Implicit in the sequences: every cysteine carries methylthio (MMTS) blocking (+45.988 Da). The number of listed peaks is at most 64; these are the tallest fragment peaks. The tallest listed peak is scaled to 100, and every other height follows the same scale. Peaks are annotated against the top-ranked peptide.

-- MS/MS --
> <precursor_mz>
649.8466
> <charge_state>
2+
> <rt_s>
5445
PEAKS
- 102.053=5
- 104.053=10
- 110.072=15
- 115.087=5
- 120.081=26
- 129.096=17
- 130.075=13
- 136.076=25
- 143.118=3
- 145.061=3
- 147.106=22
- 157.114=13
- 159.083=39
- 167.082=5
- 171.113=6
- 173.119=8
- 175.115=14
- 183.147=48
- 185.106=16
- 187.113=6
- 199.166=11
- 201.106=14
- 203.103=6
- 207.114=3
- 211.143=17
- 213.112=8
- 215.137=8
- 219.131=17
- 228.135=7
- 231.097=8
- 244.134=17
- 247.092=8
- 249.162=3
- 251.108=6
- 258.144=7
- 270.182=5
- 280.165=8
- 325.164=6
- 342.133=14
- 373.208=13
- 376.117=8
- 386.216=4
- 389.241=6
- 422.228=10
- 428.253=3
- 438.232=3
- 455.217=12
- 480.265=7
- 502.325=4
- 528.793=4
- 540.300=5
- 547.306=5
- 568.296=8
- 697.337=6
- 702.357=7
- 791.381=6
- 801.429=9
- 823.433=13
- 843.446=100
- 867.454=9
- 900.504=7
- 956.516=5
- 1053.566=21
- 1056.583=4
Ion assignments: 389.241 y3; 502.325 y4; 843.446 y7; 422.228 y7^2+; 956.516 y8; 1053.566 y9; 258.144 y2-H2O; 438.232 b5-H2O; 342.133 PDE internal; 455.217 IPDE internal; 568.296 PDELL internal; 697.337 PDELLE internal
Best candidate: TGSPIPDELLEK, probability 0.90
PTMs: none; Molecular formula: C57H95N13O21; Mass error: +1.6 ppm; Intensity explained: 26%; Bond coverage: 5 of 11; From protein: Thimet oligopeptidase (THOP1, A0A8V1AES1); Protein's organism: Gallus gallus; Neutral mass: 1297.679 Da

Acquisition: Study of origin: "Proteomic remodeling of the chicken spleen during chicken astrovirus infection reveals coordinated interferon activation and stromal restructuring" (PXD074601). The sample was obtained from Gallus gallus. Protein cleavage by trypsin. The spectra were recorded on Q Exactive.